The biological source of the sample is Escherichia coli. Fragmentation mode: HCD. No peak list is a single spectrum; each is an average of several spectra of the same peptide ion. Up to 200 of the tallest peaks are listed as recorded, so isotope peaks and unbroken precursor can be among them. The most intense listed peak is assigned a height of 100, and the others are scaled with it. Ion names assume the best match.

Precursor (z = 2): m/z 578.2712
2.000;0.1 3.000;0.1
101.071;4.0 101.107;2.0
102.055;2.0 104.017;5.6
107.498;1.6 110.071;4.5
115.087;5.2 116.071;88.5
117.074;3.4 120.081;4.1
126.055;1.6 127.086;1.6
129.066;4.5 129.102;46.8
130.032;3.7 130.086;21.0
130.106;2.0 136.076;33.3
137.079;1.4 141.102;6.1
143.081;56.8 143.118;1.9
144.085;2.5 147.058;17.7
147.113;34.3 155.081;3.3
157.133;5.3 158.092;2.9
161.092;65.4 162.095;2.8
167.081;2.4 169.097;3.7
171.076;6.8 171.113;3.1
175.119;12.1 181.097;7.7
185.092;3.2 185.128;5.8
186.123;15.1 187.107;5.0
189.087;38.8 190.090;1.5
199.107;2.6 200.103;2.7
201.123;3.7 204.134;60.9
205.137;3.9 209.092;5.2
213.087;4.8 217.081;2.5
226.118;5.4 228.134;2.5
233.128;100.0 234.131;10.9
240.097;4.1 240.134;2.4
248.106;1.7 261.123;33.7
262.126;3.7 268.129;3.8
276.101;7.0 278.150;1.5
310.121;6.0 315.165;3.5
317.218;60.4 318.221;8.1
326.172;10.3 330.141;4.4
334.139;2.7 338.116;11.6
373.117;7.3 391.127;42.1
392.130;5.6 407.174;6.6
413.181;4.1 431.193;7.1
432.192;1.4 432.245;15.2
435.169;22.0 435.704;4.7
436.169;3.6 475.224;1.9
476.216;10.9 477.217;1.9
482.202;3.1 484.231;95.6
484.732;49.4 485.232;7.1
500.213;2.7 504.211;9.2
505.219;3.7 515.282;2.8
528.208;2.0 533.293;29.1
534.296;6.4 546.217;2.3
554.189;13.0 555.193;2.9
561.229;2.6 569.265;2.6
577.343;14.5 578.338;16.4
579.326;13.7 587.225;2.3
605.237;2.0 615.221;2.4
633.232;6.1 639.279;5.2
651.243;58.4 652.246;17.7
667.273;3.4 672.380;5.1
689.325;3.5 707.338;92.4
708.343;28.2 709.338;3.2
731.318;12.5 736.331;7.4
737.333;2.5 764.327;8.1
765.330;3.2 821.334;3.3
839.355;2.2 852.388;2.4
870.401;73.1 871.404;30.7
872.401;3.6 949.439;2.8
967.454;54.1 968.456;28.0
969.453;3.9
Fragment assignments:
- y1, 147.113
- y2, 204.134
- y3, 317.218
- y4, 432.245
- y5, 533.293
- y6, 707.338
- y7, 870.401
- y7(2+), 435.704
- y8, 967.454
- y8(2+), 484.231
- b2, 189.087
- y1-H2O, 129.102
- y1-NH3, 130.086
- y2-H2O, 186.123
- y2-NH3, 187.107
- y5-H2O, 515.282
- y6-H2O, 689.325
- y7-H2O, 852.388
- y8-H2O, 949.439
- y8-H2O(2+), 475.224
- b2-H2O, 171.076
- b3-H2O, 268.129
- b4-H2O, 431.193
- b5-H2O, 605.237
- a2, 161.092
- precursor-H2O(2+), 569.265
- int(IG-CO), 143.118
- int(IG), 171.113
- int(TP-H2O), 181.097
- int(TP), 199.107
- int(TD), 217.081
- int(PY-CO), 233.128
- int(C(pam)T-CO), 248.106
- int(PY), 261.123
- int(C(pam)T), 276.101
- int(YC(pam)-CO), 310.121
- int(YC(pam)), 338.116
- int(C(pam)TD-H2O), 373.117
- int(C(pam)TD), 391.127
- int(PYC(pam)), 435.169
- int(C(pam)TDI), 504.211
- int(YC(pam)TD), 554.189
- int(PYC(pam)TD), 651.243
- int(PYC(pam)TDI), 764.327
- immonium K, 101.107
- immonium Y, 136.076
- y1-H2O isotope, 130.106
- immonium Y isotope, 137.079
- a2 isotope, 162.095
- b2 isotope, 190.090
- y2 isotope, 205.137
- int(PY-CO) isotope, 234.131
- int(PY) isotope, 262.126
- y3 isotope, 318.221
- int(C(pam)TD) isotope, 392.130
- b4-H2O isotope, 432.192
- int(PYC(pam)) isotope, 436.169
- y8(2+) isotope, 484.732
- y8(2+) 2nd isotope, 485.232
- int(C(pam)TDI) isotope, 505.219
- y5 isotope, 534.296
- int(YC(pam)TD) isotope, 555.193
- int(PYC(pam)TD) isotope, 652.246
- y6 isotope, 708.343
- y6 2nd isotope, 709.338
- int(PYC(pam)TDI) isotope, 765.330
- y7 isotope, 871.404
- y7 2nd isotope, 872.401
- y8 isotope, 968.456
- y8 2nd isotope, 969.453
Best hit: STPYC(pam)TDIGK
How sure: secure, 99%
Next best: none found
Mods: propionamide on C5 | Elemental formula: C49H78N12O18S | Calculated mass: 1154.5278 Da | Explained intensity: 76% | Protein match: 2-oxoglutarate dehydrogenase E1 component (sucA, P0AFG3) | Residues: 404-413 | Residues the ladder does not order: S1-T2